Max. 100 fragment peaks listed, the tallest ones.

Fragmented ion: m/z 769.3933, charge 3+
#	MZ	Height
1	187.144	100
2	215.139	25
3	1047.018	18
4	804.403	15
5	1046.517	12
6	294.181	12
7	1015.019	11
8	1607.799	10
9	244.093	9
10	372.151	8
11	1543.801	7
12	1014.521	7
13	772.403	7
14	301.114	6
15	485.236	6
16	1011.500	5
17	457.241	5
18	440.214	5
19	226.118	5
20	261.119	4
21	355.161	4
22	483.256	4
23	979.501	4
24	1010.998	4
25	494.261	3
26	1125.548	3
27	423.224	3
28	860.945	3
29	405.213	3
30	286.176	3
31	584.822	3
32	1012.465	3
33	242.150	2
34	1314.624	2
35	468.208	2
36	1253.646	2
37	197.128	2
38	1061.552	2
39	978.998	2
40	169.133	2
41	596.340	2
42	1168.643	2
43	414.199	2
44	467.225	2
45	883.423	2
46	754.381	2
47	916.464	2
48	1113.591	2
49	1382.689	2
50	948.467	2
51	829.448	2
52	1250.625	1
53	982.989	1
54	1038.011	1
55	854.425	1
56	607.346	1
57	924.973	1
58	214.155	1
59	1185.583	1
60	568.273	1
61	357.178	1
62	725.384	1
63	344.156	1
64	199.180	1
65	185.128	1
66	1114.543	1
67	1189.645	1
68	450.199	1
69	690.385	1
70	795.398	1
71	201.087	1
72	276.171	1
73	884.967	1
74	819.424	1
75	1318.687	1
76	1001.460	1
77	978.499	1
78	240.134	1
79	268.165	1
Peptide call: TIAGDQLPQEKLEEM[Oxidation]LAEFK
Est. probability: 0.99
Mods: oxidation on M15 | Molecular formula: C101H164N24O35S | Theoretical neutral mass: 2305.1512 Da | Precursor mass error: +3.0 ppm | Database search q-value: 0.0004 | Species: Coprothermobacter proteolyticus | Observed mass: 2305.158 Da | Order taken from the database: T1-I2, G4-D5, P8-Q9, F19-K20
Fragment ions:
187.144 → a2
215.139 → b2
1047.018 → y18++ iso1
804.403 → y13++
1046.517 → y18++
294.181 → y2
1015.019 → y18-CH4SO++ iso1
1607.799 → y13
244.093 → internal DQ
372.151 → internal AGDQ
1543.801 → y13-CH4SO
1014.521 → y18-CH4SO++
772.403 → y13-CH4SO++
301.114 → internal GDQ
1011.500 → y17++ iso1
440.214 → b5-H2O
226.118 → internal PQ
355.161 → internal PQE
483.256 → internal PQEK
979.501 → y17-CH4SO++ iso1
1010.998 → y17++
494.261 → y4
1125.548 → y9
423.224 → y3
860.945 → y14++
405.213 → y3-H2O
286.176 → b3
1012.465 → y8
242.150 → internal QL
1253.646 → y10
197.128 → b2-H2O
1061.552 → y9-CH4SO
978.998 → y17-CH4SO++
596.340 → internal PQEKL
414.199 → internal GDQL
883.423 → y7
754.381 → y6
916.464 → y15-NH3++
1382.689 → y11
948.467 → y8-CH4SO
1038.011 → y18-NH3++
607.346 → y5
924.973 → y15++
214.155 → internal QL-CO
568.273 → b6-H2O
357.178 → internal DQL
725.384 → internal PQEKLE
185.128 → internal IA
1189.645 → y10-CH4SO
690.385 → y6-CH4SO
795.398 → y13-H2O++
201.087 → internal AE
276.171 → y2-H2O
819.424 → y7-CH4SO
1318.687 → y11-CH4SO
268.165 → b3-H2O

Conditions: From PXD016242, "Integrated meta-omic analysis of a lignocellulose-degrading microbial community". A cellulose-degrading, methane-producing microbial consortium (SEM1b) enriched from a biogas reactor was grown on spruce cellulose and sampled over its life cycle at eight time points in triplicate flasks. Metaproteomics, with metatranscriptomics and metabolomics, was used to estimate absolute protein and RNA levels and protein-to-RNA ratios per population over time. Conditions of this sample: organism: SEM1b microbial consortium (Ruminiclostridium thermocellum, Coprothermobacter proteolyticus, Methanothermobacter thermautotrophicus and others); material: cells from culture; medium: spruce cellulose medium; time: 38 h. Peptides were produced with trypsin as the protease. The measurements used Q Exactive as the mass spectrometer and HCD for fragmentation.